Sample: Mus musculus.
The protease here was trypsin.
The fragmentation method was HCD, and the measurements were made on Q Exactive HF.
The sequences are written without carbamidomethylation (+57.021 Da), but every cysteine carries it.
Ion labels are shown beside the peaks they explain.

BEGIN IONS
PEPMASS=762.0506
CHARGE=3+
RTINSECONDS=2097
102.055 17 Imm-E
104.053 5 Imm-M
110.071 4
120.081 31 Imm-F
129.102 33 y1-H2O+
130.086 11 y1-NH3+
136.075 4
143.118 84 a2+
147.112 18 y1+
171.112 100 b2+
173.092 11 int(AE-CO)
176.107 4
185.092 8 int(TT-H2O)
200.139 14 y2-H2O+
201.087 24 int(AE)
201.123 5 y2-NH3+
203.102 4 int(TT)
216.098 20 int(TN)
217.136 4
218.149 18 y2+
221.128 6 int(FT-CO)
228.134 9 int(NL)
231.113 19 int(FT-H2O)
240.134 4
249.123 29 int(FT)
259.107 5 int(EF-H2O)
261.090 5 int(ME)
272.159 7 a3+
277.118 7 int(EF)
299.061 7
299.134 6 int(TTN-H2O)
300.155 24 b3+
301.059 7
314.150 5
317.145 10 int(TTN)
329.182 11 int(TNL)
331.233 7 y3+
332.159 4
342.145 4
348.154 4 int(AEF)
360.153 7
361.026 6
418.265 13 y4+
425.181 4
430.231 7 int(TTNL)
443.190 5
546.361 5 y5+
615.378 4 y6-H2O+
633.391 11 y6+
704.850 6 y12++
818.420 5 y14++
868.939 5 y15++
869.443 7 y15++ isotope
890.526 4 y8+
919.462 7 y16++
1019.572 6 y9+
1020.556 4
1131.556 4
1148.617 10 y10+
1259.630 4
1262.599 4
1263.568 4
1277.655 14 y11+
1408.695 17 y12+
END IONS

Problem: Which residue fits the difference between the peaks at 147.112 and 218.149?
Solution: Gap of 71.037 observed, consistent with residue mass 71.037 for alanine (A).

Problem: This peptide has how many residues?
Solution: The peptide has 20 residues.

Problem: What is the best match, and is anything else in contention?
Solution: VAEFTTNLMEEEEKSKSLAK
Match confidence: 99%
Could also be: none in contention